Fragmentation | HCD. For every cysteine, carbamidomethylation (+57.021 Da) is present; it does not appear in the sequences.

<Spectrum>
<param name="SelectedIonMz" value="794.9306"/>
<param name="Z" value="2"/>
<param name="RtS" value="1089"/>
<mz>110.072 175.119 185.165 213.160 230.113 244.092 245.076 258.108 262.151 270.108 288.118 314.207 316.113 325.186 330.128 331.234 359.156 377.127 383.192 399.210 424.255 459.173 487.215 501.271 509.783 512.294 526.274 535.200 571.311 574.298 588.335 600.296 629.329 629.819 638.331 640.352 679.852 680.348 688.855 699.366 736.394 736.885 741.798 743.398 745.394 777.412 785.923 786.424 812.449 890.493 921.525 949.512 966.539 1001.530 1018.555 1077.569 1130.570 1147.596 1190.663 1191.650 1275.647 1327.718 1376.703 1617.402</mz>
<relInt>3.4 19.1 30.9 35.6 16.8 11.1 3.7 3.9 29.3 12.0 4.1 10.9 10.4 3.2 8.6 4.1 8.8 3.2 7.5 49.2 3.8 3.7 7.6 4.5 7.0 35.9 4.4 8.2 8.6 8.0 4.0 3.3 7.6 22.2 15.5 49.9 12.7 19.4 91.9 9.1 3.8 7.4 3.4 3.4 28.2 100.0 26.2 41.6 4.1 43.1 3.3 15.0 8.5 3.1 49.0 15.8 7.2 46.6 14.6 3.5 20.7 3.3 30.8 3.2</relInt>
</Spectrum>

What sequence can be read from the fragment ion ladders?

The precursor m/z of 794.9306 at charge 2+ translates to a neutral mass of 1587.847 Da.

y ions read from the C-terminal end; the starting point is water plus a proton (19.018):
y1 175.119: +156.101 = R
y2 262.151: +87.032 = S
y3 399.210: +137.059 = H
y4 512.294: +113.084 = L/I
y5 640.352: +128.058 = Q
y6 777.412: +137.060 = H
y7 890.493: +113.081 = L/I
y8 1018.555: +128.062 = Q
y9 1147.596: +129.041 = E
y10 1275.647: +128.051 = Q
y11 1376.703: +101.056 = T
Delta (MH+ - last y): 212.15 = a mass that would fit L/I + V

b series | from N-terminus | start H+ (1.007):
b2 213.160: +212.153 = a mass that would fit L/I + V
b3 314.207: +101.047 = T
b5 571.311: +257.104 = a mass that would fit A + W, or E + Q
b6 699.366: +128.055 = Q
b7 812.449: +113.083 = L/I
b8 949.512: +137.063 = H
b9 1077.569: +128.057 = Q
b10 1190.663: +113.094 = L/I
b11 1327.718: +137.055 = H
From the final b ion to the full peptide (MH+, water subtracted): 243.13 = a mass that would fit D + K, or R + S

Partial sequence: [212.153]TQEQLHQLHSR. I and L are not distinguished.

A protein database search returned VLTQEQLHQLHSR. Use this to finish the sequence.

Gap 212.153 -> VL (212.152)
The whole peptide comes to 1587.848 Da, against 1587.847 measured.

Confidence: 99%
Matched peaks: imm(H) (110.072); y1+ (175.119); a2+ (185.165); b2+ (213.160); internal TQ (230.113); internal QE (258.108); y2+ (262.151); b3+ (314.207); internal TQE (359.156); y3+ (399.210); b4-H2O+ (424.255); internal TQEQ (487.215); y8-NH3++ (501.271); y8++ (509.783); y4+ (512.294); b5+ (571.311); y9++ (574.298); y10-H2O++ (629.329); y10-NH3++ (629.819); y10++ (638.331); y5+ (640.352); y11-H2O++ (679.852); y11-NH3++ (680.348); y11++ (688.855); b6+ (699.366); y12-H2O++ (736.394); y12-NH3++ (736.885); y12++ (745.394); y6+ (777.412); precursor-H2O++ (785.923); precursor-NH3++ (786.424); b7+ (812.449); y7+ (890.493); b8+ (949.512); y8-NH3+ (1001.530); y8+ (1018.555); b9+ (1077.569); y9-NH3+ (1130.570); y9+ (1147.596); b10+ (1190.663); y10+ (1275.647); b11+ (1327.718); y11+ (1376.703)